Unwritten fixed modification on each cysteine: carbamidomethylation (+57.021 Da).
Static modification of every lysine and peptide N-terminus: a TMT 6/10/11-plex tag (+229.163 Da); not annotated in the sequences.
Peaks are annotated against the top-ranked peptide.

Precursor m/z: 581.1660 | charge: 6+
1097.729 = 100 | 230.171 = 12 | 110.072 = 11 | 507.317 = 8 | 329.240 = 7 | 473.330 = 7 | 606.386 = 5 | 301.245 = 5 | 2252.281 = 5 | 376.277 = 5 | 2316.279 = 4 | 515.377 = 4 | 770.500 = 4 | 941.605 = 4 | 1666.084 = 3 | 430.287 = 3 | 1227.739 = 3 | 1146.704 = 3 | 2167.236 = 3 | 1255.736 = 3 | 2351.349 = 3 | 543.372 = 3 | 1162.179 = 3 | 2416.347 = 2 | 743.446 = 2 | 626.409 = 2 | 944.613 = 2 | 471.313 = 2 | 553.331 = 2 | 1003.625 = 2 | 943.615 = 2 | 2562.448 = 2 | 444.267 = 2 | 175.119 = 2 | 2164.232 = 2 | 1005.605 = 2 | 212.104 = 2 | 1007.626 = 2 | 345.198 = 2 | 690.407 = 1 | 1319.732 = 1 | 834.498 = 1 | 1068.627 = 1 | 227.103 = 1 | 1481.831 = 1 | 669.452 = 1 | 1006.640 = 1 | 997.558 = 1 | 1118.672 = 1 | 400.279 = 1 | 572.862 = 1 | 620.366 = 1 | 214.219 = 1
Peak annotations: [(110.07, "immonium H"), (230.17, "whole tag"), (345.20, "b1"), (376.28, "y1"), (444.27, "b2"), (507.32, "y2"), (553.33, "a3"), (606.39, "y3"), (743.45, "y4"), (1118.67, "b6-CH4SO"), (1255.74, "b7-CH4SO"), (1319.73, "b7"), (1481.83, "b9-CH4SO"), (2252.28, "b14-CH4SO"), (2316.28, "b14"), (2351.35, "b15-CH4SO"), (2562.45, "b17-CH4SO")]
Possible identities:
1) DVHM(+15.99)PKHPELADKNVPNLHVMK [0.90]
Formula: C144[13C]16H261N37[15N]4O40S2 | Precursor mass error: +0.4 ppm | Share of listed intensity explained: 27% | Bond coverage: 8 of 21 | Precursor neutral mass: 3480.952 Da

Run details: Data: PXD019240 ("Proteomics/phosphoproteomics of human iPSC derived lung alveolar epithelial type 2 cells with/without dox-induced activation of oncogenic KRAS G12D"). Sample organism: Homo sapiens. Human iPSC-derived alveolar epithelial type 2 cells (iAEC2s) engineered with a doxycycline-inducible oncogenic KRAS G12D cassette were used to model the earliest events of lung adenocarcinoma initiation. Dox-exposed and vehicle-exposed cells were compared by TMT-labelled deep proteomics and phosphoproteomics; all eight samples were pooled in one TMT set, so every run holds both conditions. Recorded for this sample: strain: iPSC line with NKX2-1 GFP and SFTPC tdTomato reporters; material: iPSC-derived alveolar epithelial type 2 cells; genotype: doxycycline-inducible KRAS G12D in AAVS1; extract: whole proteome; tmt mix: doxycycline vs vehicle. Digestion enzyme: trypsin. Instrument used: Q Exactive HF-X. Charge deconvolution was applied to those fragments whose charge was readable.